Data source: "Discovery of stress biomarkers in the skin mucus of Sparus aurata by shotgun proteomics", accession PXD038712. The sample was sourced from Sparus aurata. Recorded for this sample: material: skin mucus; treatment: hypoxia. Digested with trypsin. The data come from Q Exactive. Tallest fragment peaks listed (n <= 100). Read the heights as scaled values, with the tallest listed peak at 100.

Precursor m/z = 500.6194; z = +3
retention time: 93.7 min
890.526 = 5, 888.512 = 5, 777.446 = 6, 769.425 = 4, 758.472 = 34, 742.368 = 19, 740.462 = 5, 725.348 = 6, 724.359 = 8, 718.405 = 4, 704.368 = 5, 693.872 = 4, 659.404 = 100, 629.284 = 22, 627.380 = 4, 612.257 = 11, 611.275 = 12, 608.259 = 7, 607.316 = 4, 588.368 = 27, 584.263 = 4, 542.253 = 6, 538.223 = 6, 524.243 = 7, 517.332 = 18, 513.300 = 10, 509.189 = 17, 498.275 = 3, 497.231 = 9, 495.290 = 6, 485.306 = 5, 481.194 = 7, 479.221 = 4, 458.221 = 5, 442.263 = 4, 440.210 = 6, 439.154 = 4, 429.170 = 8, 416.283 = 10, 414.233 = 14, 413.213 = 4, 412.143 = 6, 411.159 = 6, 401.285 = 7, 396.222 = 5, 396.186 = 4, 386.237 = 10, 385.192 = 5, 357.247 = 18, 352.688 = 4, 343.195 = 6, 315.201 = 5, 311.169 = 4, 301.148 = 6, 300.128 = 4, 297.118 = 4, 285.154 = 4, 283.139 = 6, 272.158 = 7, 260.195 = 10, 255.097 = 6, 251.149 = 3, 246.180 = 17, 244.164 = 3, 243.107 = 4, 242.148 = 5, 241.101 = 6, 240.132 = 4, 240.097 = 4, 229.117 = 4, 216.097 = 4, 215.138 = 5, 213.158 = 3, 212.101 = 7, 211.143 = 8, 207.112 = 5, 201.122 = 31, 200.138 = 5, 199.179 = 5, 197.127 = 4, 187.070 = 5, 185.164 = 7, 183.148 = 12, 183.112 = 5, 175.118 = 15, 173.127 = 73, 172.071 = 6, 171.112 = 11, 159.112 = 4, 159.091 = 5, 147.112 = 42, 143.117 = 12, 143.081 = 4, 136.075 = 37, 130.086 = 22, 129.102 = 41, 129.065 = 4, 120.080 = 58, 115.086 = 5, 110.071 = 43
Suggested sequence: TVEGAGNIVAATGLVK
Reliability: 0.99
Formula: C65H114N18O22
Theoretical neutral mass: 1498.8355 Da
Precursor mass error: +0.6 ppm
Intensity explained: 57%
Backbone bonds with an ion: 10 of 15
Organism: Sparus aurata
Precursor neutral mass: 1498.836 Da
Stretches of unproven order: T1-V2, E3-A5, G6-N7, G13-L14
Annotated peaks: y7 659.40; a2 173.13; y1 147.11; y1-H2O 129.10; y8 758.47; b2 201.12; y6 588.37; y1-NH3 130.09; b7 629.28; b8 742.37; y5 517.33; y2 246.18; int VA-CO 143.12; b7-H2O 611.28; b7-NH3 612.26; int VA 171.11; y11-NH3++ 513.30; y4 416.28; b6-H2O 497.23; b8-H2O 724.36; int TGL 272.16; int IV-CO 185.16; b8-NH3 725.35; int VAAT 343.20; int AATG 301.15; b5-H2O 440.21; int GN 172.07; int VAA 242.15; int AA-CO 115.09; y8-H2O 740.46; int EG 187.07; b2-H2O 183.11; b5 458.22; int GA 129.07; int AGN 243.11; int GNI 285.15; int VE 229.12; int AA 143.08; int GAGN 300.13; int IV 213.16